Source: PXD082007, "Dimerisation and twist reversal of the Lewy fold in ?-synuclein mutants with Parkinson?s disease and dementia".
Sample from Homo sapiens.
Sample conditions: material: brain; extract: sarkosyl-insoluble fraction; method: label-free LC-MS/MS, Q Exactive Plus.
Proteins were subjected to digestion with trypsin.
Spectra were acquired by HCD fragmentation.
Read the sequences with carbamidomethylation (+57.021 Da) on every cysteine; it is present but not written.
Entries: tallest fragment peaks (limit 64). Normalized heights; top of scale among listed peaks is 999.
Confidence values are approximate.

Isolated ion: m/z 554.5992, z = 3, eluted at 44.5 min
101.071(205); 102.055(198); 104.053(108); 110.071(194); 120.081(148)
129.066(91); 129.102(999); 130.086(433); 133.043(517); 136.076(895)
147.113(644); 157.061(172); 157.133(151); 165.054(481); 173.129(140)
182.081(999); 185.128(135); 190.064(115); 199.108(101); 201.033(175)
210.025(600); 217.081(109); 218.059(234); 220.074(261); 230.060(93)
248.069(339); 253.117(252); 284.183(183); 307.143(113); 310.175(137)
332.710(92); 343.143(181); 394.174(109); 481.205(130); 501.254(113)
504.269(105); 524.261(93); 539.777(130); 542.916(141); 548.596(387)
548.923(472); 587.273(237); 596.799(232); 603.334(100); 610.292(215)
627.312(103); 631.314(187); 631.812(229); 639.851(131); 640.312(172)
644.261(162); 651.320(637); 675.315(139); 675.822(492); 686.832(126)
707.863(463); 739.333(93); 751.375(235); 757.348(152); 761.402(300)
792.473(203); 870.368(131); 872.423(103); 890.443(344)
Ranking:
#1 CSIKERMLYSSCK: 99%
Calculated monoisotopic mass: 1660.7735 Da
Mass error: +1.4 ppm
Backbone bonds with an ion: 10 of 12
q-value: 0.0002
Protein match: Twinfilin-2 (TWF2, Q6IBS0)
Protein positions: 264-276
Protein's organism: Homo sapiens
Order not shown by the fragments: E5-M7
Peak identities: 147.113 y1+ +K, 307.143 y2+ +C, 394.174 y3+ +S, 481.205 y4+ +S, 644.261 y5+ +Y, 757.348 y6+ +L, 587.273 y9++ +ERM, 651.320 y10++ +K, 707.863 y11++ +I, 751.375 y12++ +S, 248.069 b2+ +CS, 129.102 y1-H2O+, 130.086 y1-NH3+, 739.333 y6-H2O+, 230.060 b2-H2O+, 343.143 b3-H2O+, 501.254 b8-NH3++, 133.043 a1+, 220.074 a2+, 548.596 precursor-H2O+++, 548.923 precursor-NH3+++, 102.055 imm. E, 104.053 imm. M, 136.076 imm. Y